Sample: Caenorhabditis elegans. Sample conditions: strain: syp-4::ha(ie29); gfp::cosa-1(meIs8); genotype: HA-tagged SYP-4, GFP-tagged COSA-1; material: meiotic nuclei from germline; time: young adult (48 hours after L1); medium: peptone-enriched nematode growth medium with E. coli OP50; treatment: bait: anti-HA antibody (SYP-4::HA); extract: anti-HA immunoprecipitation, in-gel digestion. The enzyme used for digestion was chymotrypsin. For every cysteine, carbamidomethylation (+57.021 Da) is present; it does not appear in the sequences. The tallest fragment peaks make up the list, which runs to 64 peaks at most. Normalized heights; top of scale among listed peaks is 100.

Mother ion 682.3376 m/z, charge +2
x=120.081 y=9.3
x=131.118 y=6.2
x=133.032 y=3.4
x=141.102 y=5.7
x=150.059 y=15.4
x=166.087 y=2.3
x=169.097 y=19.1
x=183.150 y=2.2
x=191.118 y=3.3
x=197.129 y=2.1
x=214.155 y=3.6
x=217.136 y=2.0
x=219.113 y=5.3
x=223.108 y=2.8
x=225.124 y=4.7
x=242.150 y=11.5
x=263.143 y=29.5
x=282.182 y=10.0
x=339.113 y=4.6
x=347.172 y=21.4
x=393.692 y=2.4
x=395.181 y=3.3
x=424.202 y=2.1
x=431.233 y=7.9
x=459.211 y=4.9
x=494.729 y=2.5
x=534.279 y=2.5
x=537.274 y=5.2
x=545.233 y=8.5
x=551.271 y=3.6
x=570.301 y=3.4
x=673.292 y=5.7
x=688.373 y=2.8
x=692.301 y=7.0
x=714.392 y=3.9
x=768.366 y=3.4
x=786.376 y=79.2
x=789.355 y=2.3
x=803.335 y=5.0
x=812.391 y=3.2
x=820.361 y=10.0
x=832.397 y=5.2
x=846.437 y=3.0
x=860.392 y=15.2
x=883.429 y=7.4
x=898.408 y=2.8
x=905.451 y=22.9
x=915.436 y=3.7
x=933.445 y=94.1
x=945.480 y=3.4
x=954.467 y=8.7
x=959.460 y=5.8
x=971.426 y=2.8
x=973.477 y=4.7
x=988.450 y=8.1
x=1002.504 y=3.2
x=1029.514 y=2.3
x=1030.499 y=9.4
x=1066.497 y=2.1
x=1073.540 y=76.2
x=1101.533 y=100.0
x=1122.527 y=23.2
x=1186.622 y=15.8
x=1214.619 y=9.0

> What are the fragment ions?
y1 +M 150.059, y2 +L 263.143, y4 +PA 431.233, y10 1122.527, b2 +LQ 242.150, b5 +GDR 570.301, b7 +TD 786.376, b7++ 393.692, b8 +F 933.445, b9 +P 1030.499, b10 +A 1101.533, b10++ 551.271, b11 +L 1214.619, b2-NH3 225.124, b7-H2O 768.366, b8-H2O 915.436, a2 214.155, a8 905.451, a9 1002.504, a10 1073.540, a11 1186.622, internal PA-CO 141.102, internal PA 169.097, internal PAL 282.182, imm(F) 120.081

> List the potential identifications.
LQGDRTDFPALM (99%)

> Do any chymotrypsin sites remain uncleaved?
The sequence shows 2: after L1 and L11.

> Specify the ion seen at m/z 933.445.
It is b8 at m/z 933.445: the first 8 residues (LQGDRTDF), charge 1+.